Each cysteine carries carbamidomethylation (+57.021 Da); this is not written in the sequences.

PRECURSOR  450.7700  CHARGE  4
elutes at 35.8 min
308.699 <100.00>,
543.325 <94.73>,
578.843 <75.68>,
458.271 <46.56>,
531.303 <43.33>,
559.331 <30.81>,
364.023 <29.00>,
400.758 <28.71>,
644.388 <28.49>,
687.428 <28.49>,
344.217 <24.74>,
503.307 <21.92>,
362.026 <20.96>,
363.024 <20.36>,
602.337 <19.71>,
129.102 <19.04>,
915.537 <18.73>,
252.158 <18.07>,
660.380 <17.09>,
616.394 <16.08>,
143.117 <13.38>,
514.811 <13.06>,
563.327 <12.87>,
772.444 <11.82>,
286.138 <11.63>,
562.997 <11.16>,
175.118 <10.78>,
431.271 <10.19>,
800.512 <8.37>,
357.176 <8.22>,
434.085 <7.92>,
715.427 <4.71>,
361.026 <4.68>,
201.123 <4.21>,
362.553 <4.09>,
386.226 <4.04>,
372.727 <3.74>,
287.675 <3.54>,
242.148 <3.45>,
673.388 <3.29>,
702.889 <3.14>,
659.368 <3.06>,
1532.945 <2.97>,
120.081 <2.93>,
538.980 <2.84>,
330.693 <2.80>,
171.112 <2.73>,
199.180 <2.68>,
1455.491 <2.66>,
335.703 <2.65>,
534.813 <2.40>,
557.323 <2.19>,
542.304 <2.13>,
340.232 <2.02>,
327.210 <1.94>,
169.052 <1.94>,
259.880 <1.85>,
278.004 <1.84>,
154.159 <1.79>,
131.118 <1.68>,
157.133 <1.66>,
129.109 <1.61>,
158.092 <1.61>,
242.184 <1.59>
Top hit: LGRGFIAGIDLKQQKR (firm, 99%)
Formula: C80H138N26O21
Error: -1.2 ppm
Bond coverage: 13 of 15
Species: Homo sapiens
Measured neutral mass: 1799.051 Da
Interpreted peaks: 120.081: imm F | 143.117: a2 | 158.092: y1-NH3 | 171.112: b2 | 175.118: y1 | 242.148: int. IAG | 242.184: int. LK | 286.138: int. GID | 327.210: b3 | 335.703: y5-NH3^2 | 344.217: y5^2 | 357.176: int. AGID | 362.553: y9^3 | 386.226: y10^3 | 400.758: y6^2 | 431.271: y3 | 458.271: y7^2 | 503.307: a5 | 514.811: y8^2 | 531.303: b5 | 534.813: y9-NH3^2 | 542.304: y4-NH3 | 543.325: y9^2 | 557.323: b11^2 | 559.331: y4 | 562.997: y15^3 | 563.327: y15^3 M+1 | 578.843: y10^2 | 616.394: a6 | 644.388: b6 | 687.428: y5 | 715.427: b7 | 772.444: b8 | 800.512: y6 | 915.537: y7

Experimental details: The material is from Homo sapiens. Peptides were fragmented with HCD.